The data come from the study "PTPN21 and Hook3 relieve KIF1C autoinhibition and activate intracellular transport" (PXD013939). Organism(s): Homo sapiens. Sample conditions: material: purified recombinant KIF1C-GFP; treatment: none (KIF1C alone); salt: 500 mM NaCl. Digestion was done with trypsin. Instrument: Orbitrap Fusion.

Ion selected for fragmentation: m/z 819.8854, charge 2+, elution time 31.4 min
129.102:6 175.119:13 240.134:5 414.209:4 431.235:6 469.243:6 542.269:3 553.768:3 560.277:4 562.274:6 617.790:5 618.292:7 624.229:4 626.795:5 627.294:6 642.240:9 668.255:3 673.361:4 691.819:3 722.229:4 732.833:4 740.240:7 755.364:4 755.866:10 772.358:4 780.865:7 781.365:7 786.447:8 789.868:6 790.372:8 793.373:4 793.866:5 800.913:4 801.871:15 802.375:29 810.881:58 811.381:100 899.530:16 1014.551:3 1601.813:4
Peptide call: no reliable match